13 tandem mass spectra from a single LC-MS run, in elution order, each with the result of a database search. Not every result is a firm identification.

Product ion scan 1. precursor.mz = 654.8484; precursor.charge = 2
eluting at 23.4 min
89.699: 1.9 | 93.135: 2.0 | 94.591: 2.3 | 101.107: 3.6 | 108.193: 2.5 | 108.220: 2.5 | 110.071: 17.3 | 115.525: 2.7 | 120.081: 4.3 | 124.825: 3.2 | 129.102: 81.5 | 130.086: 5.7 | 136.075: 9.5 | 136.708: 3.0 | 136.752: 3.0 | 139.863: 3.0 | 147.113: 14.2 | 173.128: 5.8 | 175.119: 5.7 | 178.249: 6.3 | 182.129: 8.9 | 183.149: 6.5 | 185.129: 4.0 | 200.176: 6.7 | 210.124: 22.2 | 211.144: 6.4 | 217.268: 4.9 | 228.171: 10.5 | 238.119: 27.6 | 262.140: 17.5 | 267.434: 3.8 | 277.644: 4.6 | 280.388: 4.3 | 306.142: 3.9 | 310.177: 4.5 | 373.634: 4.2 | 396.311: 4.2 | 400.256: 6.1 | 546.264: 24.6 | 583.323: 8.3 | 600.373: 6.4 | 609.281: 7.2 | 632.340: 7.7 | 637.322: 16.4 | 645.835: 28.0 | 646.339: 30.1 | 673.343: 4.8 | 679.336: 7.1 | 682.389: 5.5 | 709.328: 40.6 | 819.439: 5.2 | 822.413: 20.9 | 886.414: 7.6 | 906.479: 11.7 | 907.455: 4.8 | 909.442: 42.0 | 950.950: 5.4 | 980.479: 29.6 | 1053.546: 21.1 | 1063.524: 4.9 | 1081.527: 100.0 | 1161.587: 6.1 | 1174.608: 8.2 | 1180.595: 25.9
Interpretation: KVTASIYGGE(+14.02)NR
Match probability: 85%
Also possible: anything else [15%]
Peak labels: 175.119: y1, 546.264: y5, 709.328: y6, 822.413: y7, 909.442: y8, 980.479: y9, 1081.527: y10, 1180.595: y11, 228.171: b2, 400.256: b4, 600.373: b6, 1063.524: y10-18, 211.144: b2-17, 101.107: a1, 200.176: a2, 646.339: prec-17(2+), 136.075: immonium Y

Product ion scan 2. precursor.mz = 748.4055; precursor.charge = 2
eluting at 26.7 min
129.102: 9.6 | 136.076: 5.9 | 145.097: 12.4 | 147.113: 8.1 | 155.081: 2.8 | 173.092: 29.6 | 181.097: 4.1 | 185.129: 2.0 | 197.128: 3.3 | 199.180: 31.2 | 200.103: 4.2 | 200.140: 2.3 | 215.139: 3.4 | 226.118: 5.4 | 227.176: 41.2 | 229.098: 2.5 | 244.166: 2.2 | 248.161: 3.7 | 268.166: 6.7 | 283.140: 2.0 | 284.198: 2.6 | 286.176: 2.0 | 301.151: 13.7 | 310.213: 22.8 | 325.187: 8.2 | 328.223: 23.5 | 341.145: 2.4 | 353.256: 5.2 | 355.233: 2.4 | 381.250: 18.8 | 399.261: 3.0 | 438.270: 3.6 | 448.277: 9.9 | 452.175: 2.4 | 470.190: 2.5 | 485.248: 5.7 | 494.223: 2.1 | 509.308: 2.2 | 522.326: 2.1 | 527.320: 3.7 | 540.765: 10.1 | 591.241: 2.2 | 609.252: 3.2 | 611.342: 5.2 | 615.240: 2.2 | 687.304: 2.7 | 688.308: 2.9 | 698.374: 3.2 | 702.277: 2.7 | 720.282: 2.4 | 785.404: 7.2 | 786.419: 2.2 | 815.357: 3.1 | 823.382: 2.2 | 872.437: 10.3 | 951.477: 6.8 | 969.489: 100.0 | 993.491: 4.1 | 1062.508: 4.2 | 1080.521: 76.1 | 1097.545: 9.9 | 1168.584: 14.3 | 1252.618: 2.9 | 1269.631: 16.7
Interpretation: LLTAQPSSSYSLTK
Match probability: 75%
Also possible: anything else [25%]
Peak labels: 147.113: y1, 248.161: y2, 448.277: y4, 611.342: y5, 698.374: y6, 785.404: y7, 872.437: y8, 969.489: y9, 485.248: y9(2+), 1097.545: y10, 1168.584: y11, 1269.631: y12, 227.176: b2, 328.223: b3, 399.261: b4, 527.320: b5, 129.102: y1-18, 951.477: y9-18, 1080.521: y10-17, 540.765: y10-17(2+), 310.213: b3-18, 381.250: b4-18, 509.308: b5-18, 199.180: a2, 145.097: internal TA-28, 155.081: internal TA-18, 173.092: internal TA, 197.128: internal LT-18, 200.103: internal AQ, 215.139: internal LT, 226.118: internal QP, 268.166: internal LTA-18, 283.140: internal TAQ-18, 286.176: internal LTA, 301.151: internal TAQ, 609.252: internal PSSSYS, 136.076: immonium Y

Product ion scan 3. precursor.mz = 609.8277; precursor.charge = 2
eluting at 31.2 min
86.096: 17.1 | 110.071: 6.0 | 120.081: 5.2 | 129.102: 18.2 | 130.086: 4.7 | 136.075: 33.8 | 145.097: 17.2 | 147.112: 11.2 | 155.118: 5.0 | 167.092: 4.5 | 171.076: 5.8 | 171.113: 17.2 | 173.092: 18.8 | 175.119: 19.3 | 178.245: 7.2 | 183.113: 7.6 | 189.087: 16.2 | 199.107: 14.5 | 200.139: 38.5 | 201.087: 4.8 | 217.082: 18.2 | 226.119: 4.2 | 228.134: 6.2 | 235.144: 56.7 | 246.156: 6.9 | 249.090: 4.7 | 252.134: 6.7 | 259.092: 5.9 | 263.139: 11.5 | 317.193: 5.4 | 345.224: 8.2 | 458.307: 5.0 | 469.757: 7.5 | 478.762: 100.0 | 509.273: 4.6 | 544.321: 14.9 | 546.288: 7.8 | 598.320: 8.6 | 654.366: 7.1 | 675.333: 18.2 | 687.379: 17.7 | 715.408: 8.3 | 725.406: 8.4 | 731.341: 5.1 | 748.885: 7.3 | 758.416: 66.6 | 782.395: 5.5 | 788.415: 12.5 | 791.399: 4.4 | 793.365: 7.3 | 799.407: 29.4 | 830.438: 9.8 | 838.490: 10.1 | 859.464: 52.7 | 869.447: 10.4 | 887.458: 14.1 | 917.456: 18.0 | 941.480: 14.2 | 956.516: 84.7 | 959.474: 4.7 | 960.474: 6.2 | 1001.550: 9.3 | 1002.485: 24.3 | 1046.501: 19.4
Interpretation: YVPTAE(+14.02)NLAAR
Match probability: 90%
Peak labels: 175.119: y1, 246.156: y2, 317.193: y3, 544.321: y5, 687.379: y6, 758.416: y7, 859.464: y8, 956.516: y9, 478.762: y9(2+), 263.139: b2, 675.333: b6, 469.757: y9-18(2+), 235.144: a2, 145.097: internal TA-28, 171.113: internal PT-28, 173.092: internal TA, 199.107: internal PT, 200.139: internal NL-28, 228.134: internal NL, 86.096: immonium L/I, 136.075: immonium Y

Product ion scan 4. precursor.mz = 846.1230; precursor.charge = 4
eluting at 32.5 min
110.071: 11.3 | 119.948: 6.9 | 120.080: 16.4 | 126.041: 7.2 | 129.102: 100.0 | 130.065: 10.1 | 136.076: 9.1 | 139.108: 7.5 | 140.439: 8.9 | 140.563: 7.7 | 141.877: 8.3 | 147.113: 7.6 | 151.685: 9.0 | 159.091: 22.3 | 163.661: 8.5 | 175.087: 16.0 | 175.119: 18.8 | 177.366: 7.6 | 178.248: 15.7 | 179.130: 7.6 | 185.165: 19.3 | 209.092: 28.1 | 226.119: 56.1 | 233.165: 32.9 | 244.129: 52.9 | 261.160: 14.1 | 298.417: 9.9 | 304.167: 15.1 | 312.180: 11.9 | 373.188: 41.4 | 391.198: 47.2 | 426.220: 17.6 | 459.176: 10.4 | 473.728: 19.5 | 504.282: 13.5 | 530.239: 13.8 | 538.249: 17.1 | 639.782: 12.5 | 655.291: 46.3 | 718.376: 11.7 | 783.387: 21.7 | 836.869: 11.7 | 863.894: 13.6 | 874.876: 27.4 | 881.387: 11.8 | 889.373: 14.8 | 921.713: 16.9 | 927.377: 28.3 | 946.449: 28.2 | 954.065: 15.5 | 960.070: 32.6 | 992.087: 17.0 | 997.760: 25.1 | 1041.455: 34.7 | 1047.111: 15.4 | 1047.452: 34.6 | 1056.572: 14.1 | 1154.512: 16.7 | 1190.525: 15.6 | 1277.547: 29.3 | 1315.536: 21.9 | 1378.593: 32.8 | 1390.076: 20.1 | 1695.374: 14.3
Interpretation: DKFIVDDENSHDTVW(+15.99)WTSDEYKNDNHR
Match probability: 35%
Also possible: DKFIVDDENSHDTVWW(+15.99)TSDEYKNDNHR [35%]; anything else [30%]
Peak labels for the leading candidate: 175.119: y1, 312.180: y2, 426.220: y3, 655.291: y5, 783.387: y6, 946.449: y7, 473.728: y7(2+), 538.249: y8(2+), 1190.525: y9, 1277.547: y10, 1378.593: y11, 1041.455: y16(2+), 1390.076: y22(2+), 960.070: y23(3+), 997.760: y24(3+), 244.129: b2, 391.198: b3, 504.282: b4, 718.376: b6, 874.876: y13-18(2+), 226.119: b2-18, 373.188: b3-18, 530.239: b9-17(2+), 233.165: internal FI-28, 261.160: internal FI, 110.071: immonium H, 120.080: immonium F, 136.076: immonium Y, 159.091: immonium W

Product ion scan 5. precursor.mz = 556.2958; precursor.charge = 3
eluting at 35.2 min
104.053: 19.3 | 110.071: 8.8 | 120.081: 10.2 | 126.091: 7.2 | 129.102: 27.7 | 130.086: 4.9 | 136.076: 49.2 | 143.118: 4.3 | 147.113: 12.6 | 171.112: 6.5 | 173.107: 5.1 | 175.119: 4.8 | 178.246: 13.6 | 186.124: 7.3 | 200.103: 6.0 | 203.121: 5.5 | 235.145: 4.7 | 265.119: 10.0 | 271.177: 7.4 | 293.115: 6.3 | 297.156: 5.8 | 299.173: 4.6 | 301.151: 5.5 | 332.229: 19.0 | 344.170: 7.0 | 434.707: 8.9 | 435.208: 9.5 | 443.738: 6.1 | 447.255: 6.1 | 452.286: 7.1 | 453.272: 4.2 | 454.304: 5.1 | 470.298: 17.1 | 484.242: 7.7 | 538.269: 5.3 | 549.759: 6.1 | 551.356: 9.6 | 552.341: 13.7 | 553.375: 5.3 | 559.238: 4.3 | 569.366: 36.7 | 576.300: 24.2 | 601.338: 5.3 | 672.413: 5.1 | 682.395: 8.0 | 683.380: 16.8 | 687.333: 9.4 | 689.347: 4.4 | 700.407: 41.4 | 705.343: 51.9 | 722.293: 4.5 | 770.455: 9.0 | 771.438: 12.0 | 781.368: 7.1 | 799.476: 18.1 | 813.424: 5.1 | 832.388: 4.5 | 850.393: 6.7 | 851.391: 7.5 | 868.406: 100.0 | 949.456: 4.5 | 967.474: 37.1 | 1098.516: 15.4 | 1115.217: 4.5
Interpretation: (+42.01)-KLSVVMVYEEDGKK
Match probability: 90%
Peak labels: 147.113: y1, 332.229: y3, 447.255: y4, 576.300: y5, 705.343: y6, 868.406: y7, 434.707: y7(2+), 967.474: y8, 484.242: y8(2+), 1098.516: y9, 549.759: y9(2+), 171.112: b1, 470.298: b4, 569.366: b5, 700.407: b6, 799.476: b7, 129.102: y1-18, 130.086: y1-17, 687.333: y6-18, 344.170: y6-18(2+), 850.393: y7-18, 949.456: y8-18, 452.286: b4-18, 453.272: b4-17, 551.356: b5-18, 552.341: b5-17, 682.395: b6-18, 683.380: b6-17, 143.118: a1, 672.413: a6, 186.124: internal GK, 265.119: internal YE-28, 293.115: internal YE, 301.151: internal DGK, 104.053: immonium M, 136.076: immonium Y, 435.208: y7(2+) 13C

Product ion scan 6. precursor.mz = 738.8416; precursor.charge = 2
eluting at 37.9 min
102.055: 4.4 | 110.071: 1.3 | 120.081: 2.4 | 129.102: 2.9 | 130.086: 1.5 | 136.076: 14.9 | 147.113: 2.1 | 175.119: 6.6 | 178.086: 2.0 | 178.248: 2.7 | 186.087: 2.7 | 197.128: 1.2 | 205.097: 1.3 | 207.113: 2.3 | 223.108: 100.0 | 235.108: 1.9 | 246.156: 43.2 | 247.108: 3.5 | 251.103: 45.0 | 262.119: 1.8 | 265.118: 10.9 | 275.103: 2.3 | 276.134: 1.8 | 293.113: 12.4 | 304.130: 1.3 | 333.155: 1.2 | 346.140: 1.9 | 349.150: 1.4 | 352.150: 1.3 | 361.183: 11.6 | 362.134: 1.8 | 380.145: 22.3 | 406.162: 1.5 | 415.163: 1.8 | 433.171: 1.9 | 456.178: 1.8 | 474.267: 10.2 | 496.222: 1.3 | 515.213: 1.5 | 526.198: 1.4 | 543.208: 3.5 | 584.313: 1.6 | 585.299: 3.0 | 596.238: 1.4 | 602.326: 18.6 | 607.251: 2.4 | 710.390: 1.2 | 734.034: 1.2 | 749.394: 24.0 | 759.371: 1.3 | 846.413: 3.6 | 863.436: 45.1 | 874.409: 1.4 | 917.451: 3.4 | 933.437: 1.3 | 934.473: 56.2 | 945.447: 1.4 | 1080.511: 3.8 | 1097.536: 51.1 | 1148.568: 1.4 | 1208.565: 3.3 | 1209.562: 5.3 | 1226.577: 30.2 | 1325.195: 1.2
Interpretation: SYEYANFQLDAR
Match probability: 99%
Peak labels: 175.119: y1, 246.156: y2, 361.183: y3, 474.267: y4, 602.326: y5, 749.394: y6, 863.436: y7, 934.473: y8, 1097.536: y9, 1226.577: y10, 251.103: b2, 380.145: b3, 543.208: b4, 584.313: y5-18, 585.299: y5-17, 846.413: y7-17, 917.451: y8-17, 1080.511: y9-17, 1208.565: y10-18, 1209.562: y10-17, 362.134: b3-18, 596.238: b5-18, 223.108: a2, 352.150: a3, 515.213: a4, 186.087: internal AN, 207.113: internal YA-28, 235.108: internal YA, 262.119: internal NF, 265.118: internal YE-28, 275.103: internal YE-18, 276.134: internal FQ, 293.113: internal YE, 333.155: internal ANF, 349.150: internal YAN, 456.178: internal YEY, 496.222: internal YANF, 102.055: immonium E, 120.081: immonium F, 136.076: immonium Y

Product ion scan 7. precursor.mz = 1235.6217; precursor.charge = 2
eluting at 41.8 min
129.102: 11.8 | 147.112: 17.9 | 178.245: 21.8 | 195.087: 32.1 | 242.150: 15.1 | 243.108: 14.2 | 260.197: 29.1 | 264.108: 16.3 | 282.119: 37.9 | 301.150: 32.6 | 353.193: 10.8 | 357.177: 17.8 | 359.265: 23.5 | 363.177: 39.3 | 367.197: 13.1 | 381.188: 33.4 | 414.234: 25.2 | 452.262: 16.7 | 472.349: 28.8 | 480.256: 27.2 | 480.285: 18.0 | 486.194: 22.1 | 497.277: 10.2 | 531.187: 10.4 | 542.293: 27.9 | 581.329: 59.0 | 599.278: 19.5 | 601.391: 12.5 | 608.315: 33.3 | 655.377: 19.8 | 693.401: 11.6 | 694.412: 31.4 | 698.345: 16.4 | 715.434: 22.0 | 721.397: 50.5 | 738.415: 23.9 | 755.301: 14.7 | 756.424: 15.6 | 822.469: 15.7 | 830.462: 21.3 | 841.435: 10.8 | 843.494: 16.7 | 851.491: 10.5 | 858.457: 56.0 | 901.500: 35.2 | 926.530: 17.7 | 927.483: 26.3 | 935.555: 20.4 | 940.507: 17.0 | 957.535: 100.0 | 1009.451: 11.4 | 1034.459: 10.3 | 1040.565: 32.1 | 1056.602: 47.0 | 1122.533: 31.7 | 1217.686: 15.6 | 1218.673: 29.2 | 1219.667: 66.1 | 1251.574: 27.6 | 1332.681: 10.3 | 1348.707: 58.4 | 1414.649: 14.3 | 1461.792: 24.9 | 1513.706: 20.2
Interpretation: GHSVVQLHC(+47.98)LEYVNQNELVLK
Match probability: 90%
Peak labels: 147.112: y1, 260.197: y2, 359.265: y3, 472.349: y4, 601.391: y5, 715.434: y6, 843.494: y7, 957.535: y8, 1056.602: y9, 1219.667: y10, 1348.707: y11, 1461.792: y12, 195.087: b2, 282.119: b3, 381.188: b4, 480.256: b5, 608.315: b6, 721.397: b7, 858.457: b8, 1009.451: b9, 1122.533: b10, 1251.574: b11, 1414.649: b12, 1513.706: b13, 129.102: y1-18, 940.507: y8-17, 264.108: b3-18, 363.177: b4-18, 841.435: b8-17, 353.193: a4, 452.262: a5, 693.401: a7, 830.462: a8, 242.150: internal QL, 243.108: internal NQ, 357.177: internal NEL, 414.234: internal SVVQ, 486.194: internal NQNE, 531.187: internal HC(+47.98)LE

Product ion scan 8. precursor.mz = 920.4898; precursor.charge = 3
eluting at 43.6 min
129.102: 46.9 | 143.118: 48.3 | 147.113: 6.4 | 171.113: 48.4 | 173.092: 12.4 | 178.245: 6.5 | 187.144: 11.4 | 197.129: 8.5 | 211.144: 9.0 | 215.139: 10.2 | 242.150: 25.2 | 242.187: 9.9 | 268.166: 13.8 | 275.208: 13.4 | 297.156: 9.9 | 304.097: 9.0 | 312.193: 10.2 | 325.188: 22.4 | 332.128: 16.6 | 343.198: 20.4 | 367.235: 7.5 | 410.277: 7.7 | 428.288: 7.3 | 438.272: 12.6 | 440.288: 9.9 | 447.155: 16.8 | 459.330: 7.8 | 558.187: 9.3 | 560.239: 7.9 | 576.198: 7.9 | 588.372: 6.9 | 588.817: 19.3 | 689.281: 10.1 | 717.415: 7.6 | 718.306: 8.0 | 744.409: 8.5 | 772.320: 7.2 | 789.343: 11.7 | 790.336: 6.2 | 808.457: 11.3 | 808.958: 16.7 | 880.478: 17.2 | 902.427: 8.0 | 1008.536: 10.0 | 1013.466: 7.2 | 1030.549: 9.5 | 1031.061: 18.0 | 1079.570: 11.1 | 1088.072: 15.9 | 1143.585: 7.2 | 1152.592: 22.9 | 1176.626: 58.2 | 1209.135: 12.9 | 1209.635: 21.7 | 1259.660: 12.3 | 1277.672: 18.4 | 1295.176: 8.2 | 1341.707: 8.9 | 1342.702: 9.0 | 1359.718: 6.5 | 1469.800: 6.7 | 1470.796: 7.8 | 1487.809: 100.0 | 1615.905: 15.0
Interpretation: GLATLEDGME(+14.02)IKPLTPAQYEEALKK
Match probability: 55%
Also possible: GLATLED(+14.02)GMEIKPLTPAQYEEALKK [15%]; anything else [30%]
Peak labels for the leading candidate: 147.113: y1, 275.208: y2, 459.330: y4, 588.372: y5, 717.415: y6, 880.478: y7, 1008.536: y8, 1079.570: y9, 1176.626: y10, 588.817: y10(2+), 1277.672: y11, 1487.809: y13, 744.409: y13(2+), 1615.905: y14, 808.457: y14(2+), 1030.549: y18(2+), 1088.072: y19(2+), 1152.592: y20(2+), 1209.135: y21(2+), 1259.660: y22(2+), 1295.176: y23(2+), 171.113: b2, 242.150: b3, 343.198: b4, 129.102: y1-18, 1469.800: y13-18, 1470.796: y13-17, 1143.585: y20-18(2+), 325.188: b4-18, 438.272: b5-18, 1013.466: b10-18, 143.118: a2, 173.092: internal AT, 187.144: internal TL-28, 197.129: internal TL-18, 211.144: internal PL, 215.139: internal TL, 242.187: internal IK, 297.156: internal PAQ, 304.097: internal DGM, 312.193: internal PLT, 332.128: internal GME(+14.02), 440.288: internal KPLT, 447.155: internal DGME(+14.02), 718.306: internal PAQYEE, 808.958: y14(2+) 13C, 1209.635: y21(2+) 13C

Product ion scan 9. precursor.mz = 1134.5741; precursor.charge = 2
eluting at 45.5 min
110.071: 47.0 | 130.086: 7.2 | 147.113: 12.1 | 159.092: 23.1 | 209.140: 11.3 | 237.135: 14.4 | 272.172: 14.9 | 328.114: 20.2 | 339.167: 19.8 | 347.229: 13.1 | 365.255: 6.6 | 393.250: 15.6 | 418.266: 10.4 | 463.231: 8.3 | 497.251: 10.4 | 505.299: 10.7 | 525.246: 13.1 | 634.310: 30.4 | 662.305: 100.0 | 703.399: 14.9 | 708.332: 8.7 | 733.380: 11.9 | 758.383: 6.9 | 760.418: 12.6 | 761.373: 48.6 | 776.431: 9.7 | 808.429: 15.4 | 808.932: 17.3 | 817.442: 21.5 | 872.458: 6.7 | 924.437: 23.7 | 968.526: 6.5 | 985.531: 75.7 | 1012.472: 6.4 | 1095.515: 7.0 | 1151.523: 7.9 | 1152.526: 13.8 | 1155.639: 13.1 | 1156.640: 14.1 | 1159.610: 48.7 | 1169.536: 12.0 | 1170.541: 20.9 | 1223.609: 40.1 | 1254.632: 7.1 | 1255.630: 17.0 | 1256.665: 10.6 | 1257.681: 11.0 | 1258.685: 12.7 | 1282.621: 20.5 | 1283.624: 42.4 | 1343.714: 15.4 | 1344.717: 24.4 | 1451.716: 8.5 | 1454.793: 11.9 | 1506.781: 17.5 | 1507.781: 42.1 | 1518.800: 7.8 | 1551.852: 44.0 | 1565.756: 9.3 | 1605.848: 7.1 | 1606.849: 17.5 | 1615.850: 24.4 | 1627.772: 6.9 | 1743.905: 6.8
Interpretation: no peptide assigned

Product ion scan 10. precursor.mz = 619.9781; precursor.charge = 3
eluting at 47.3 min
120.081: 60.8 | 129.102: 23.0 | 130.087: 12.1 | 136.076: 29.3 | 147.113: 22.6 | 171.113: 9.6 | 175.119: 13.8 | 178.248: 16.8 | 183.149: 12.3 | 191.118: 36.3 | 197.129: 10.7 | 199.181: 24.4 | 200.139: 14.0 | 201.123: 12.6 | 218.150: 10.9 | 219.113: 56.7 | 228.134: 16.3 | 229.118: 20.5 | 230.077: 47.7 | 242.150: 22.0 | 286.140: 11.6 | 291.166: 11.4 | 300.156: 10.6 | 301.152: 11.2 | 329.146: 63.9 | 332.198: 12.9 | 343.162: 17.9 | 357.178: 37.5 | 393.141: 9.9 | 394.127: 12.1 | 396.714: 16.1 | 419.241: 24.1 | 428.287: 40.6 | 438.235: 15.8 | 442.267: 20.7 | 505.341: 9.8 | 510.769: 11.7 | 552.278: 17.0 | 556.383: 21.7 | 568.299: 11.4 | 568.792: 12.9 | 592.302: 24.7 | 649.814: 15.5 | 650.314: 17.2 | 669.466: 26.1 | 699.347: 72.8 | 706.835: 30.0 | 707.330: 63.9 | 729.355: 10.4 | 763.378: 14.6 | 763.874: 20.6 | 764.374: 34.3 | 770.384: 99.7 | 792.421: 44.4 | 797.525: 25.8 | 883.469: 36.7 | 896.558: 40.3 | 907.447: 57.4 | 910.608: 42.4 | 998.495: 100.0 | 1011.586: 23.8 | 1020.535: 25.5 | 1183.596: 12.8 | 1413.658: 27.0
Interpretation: FAIIN(+0.98)DYLDGGMKPFR
Match probability: 98%
Peak labels: 175.119: y1, 419.241: y3, 792.421: y7, 396.714: y7(2+), 907.447: y8, 1020.535: y9, 510.769: y9(2+), 1183.596: y10, 592.302: y10(2+), 649.814: y11(2+), 1413.658: y12, 707.330: y12(2+), 763.874: y13(2+), 219.113: b2, 332.198: b3, 191.118: a2, 230.077: internal DGG, 286.140: internal LDG, 343.162: internal LDGG, 394.127: internal N(+0.98)DY, 120.081: immonium F, 136.076: immonium Y, 650.314: y11(2+) 13C, 764.374: y13(2+) 13C

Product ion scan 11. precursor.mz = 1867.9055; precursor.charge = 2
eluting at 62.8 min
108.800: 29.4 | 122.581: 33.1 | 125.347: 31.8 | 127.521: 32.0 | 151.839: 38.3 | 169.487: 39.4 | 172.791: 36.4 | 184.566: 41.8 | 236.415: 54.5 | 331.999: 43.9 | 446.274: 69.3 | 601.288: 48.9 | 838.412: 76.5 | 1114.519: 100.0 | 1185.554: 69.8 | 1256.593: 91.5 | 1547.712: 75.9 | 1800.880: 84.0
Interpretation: ITVNSSQLGDAVLNPEGDVLYYQAAFEGGYDLWK with an M+2 precursor
Match probability: 30%
Also possible: ITVN(+0.98)SSQLGDAVLNPEGDVLYYQAAFEGGYDLWK with an M+1 precursor [15%]; ITVNSSQLGDAVLN(+0.98)PEGDVLYYQAAFEGGYDLWK with an M+1 precursor [10%]; anything else [45%]
Peak labels for the leading candidate: 446.274: y3, 838.412: y7, 1114.519: y9, 1185.554: y10, 1256.593: y11, 1547.712: y13

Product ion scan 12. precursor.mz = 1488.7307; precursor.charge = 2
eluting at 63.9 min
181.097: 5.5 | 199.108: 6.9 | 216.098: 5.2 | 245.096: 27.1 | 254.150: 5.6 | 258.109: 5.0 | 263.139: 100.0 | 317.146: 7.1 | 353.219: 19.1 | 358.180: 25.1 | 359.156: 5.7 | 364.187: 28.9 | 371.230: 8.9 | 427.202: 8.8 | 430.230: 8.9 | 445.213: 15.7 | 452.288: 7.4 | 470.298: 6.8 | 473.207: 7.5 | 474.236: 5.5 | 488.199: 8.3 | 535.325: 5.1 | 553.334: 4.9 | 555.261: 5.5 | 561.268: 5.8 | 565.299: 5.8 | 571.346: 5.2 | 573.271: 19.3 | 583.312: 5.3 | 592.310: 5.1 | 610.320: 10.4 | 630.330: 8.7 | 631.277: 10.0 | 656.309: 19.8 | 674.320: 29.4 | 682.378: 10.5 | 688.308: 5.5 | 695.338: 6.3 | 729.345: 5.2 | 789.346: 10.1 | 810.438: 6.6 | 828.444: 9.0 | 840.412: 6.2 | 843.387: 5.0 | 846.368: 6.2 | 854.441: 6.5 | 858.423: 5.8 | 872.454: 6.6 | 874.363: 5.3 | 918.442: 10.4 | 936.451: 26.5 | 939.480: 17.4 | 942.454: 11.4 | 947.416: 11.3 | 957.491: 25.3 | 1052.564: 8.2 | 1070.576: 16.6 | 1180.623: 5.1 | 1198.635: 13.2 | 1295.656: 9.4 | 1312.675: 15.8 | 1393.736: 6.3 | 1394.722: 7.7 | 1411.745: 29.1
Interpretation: VGLTVTEQELQNVLNEGTDPM(+15.99)LSQTPF
Match probability: 85%
Also possible: anything else [15%]
Peak labels: 263.139: y2, 364.187: y3, 936.451: y8, 371.230: b4, 470.298: b5, 571.346: b6, 828.444: b8, 957.491: b9, 1070.576: b10, 1198.635: b11, 1312.675: b12, 1411.745: b13, 474.236: y4-18, 561.268: y5-18, 872.454: y8-64, 918.442: y8-18, 353.219: b4-18, 452.288: b5-18, 553.334: b6-18, 682.378: b7-18, 810.438: b8-18, 939.480: b9-18, 1052.564: b10-18, 1180.623: b11-18, 1295.656: b12-17, 1393.736: b13-18, 1394.722: b13-17, 181.097: internal TP-18, 199.108: internal TP, 216.098: internal SQ, 245.096: internal PM(+15.99), 258.109: internal EQ, 317.146: internal SQT, 358.180: internal PM(+15.99)L, 359.156: internal TEQ, 430.230: internal LSQT, 445.213: internal PM(+15.99)LS, 473.207: internal DPM(+15.99)L, 488.199: internal TEQE, 573.271: internal PM(+15.99)LSQ, 674.320: internal PM(+15.99)LSQT

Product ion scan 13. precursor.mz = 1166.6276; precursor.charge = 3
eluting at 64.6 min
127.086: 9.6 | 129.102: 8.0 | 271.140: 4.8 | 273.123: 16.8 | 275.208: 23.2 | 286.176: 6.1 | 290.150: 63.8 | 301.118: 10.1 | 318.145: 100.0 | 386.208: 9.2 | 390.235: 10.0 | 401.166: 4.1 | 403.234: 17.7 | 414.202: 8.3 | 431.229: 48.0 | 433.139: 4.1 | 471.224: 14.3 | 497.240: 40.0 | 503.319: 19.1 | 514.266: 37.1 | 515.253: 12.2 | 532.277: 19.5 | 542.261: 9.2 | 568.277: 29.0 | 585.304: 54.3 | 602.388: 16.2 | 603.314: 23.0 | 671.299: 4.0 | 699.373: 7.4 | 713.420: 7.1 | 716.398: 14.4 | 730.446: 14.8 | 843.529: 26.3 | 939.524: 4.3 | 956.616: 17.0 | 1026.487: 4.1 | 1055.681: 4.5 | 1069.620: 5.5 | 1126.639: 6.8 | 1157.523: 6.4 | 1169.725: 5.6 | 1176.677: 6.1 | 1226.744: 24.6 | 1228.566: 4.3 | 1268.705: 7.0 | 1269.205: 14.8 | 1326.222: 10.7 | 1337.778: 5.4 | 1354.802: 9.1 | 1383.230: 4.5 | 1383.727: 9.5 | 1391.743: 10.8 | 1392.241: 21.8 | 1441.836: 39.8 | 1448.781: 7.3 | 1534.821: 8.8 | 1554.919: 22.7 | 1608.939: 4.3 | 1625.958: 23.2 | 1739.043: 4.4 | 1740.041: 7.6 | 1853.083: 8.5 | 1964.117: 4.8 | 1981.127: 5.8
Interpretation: SDNPSITRDVSGEGVQQGLLKLLEGTM(+15.99)VNVPPK with an M+3 precursor
Match probability: 25%
Also possible: VSSYGSMVPLNQVATVTVPDPRTIAIKPWDKK [20%]; anything else [55%]
Peak labels for the leading candidate: 1441.836: y13, 1554.919: y14, 1853.083: y17, 1981.127: y18, 129.102: y1-18, 1964.117: y18-17, 671.299: b13-17(2+)

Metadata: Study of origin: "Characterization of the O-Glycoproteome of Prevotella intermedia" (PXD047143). The sample analysed here came from Prevotella intermedia ATCC 25611 = DSM 20706. Sample details: strain: ATCC 25611. Proteolysis was carried out with trypsin. These spectra were measured on Orbitrap Fusion Lumos.